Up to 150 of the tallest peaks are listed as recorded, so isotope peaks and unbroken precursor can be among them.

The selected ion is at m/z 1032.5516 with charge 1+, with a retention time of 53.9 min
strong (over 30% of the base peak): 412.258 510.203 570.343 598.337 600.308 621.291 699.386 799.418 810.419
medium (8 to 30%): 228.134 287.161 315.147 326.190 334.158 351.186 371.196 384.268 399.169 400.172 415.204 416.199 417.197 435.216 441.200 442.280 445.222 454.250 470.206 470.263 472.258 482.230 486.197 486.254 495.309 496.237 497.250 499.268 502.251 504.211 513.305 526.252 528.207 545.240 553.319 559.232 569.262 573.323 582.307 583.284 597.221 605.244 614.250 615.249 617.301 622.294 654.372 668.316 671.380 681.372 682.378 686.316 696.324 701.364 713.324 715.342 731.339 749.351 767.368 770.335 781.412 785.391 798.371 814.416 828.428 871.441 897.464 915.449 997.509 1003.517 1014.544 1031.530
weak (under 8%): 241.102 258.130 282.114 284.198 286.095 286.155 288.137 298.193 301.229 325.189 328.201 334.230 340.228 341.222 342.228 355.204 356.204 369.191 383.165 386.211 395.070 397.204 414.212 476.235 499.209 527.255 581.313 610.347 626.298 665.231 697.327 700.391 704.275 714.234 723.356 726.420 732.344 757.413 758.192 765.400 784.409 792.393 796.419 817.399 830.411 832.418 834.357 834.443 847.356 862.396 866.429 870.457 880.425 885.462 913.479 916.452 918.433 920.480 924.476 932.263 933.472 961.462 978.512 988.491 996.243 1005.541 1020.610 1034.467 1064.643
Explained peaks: 334.158 y3 +ESV, 435.216 y4 +T, 621.291 y5 +W, 749.351 y6 +Q, 284.198 b3 +ALV, 412.258 b4 +Q, 598.337 b5 +W, 699.386 b6 +T, 828.428 b7 +E, 915.449 b8 +S, 417.197 y4-H2O, 731.339 y6-H2O, 830.411 y7-H2O, 581.313 b5-NH3, 681.372 b6-H2O, 810.419 b7-H2O, 384.268 a4, 570.343 a5, 341.222 LVQ internal, 414.212 VQW internal, 416.199 QWT internal, 504.211 WTES internal, 545.240 QWTE internal, 622.294 y5 isotope, 700.391 b6 isotope, 732.344 y6-H2O isotope, 916.452 b8 isotope
Leading candidate: ALVQWTESV (almost certain, 99%)
Formula: C47H73N11O15 | Theoretical neutral mass: 1031.5288 Da | Precursor mass error: +15.1 ppm | Share of listed intensity explained: 35% | Bond coverage: 6 of 8 | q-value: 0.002 | Precursor neutral mass: 1031.544 Da

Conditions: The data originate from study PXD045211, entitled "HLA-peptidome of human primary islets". Origin (species): Homo sapiens. The sample: material: pancreatic islets; clinical group: non-diabetic donor; treatment: none (untreated); extract: HLA class I-bound peptides (W6/32 immunoprecipitation). Prep note: protease digestion skipped. These spectra were measured on timsTOF SCP.